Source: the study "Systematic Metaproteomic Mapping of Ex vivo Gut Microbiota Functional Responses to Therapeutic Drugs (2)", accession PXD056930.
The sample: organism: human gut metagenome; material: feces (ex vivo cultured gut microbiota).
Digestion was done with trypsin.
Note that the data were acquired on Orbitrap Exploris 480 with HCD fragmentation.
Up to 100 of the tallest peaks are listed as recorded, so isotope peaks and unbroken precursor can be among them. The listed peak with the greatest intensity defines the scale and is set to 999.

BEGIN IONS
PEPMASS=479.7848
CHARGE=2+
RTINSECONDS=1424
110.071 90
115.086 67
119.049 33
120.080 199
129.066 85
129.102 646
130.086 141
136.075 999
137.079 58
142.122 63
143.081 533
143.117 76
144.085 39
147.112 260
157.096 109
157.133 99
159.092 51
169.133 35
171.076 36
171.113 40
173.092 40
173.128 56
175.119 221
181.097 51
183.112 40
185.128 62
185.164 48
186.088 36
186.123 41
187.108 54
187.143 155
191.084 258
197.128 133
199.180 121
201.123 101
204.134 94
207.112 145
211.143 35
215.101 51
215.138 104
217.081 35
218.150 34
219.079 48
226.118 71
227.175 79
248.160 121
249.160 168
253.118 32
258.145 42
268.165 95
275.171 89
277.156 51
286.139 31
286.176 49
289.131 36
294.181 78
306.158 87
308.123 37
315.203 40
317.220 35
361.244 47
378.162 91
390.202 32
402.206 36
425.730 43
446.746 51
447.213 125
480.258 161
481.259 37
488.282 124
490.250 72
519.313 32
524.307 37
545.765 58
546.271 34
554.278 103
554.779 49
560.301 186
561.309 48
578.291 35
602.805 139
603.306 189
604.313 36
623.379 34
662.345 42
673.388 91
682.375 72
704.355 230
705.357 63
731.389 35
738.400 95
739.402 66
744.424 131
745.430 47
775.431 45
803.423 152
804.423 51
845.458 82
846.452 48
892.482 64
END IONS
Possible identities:
  LTALIGDAGK	99%
PTMs: none
Elemental formula: C42H75N11O14
Theoretical neutral mass: 957.5495 Da
Intensity explained: 26%
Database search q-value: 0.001
Residues the ladder does not order: L1-T2
Fragment annotation: [(147.11, "y1"), (204.13, "y2"), (275.17, "y3"), (390.20, "y4"), (447.21, "y5"), (560.30, "y6"), (673.39, "y7"), (744.42, "y8"), (215.14, "b2"), (286.18, "b3"), (129.10, "y1-H2O"), (130.09, "y1-NH3"), (186.12, "y2-H2O"), (187.11, "y2-NH3"), (258.15, "y3-NH3"), (197.13, "b2-H2O"), (268.17, "b3-H2O"), (187.14, "a2"), (561.31, "y6 13C"), (745.43, "y8 13C")]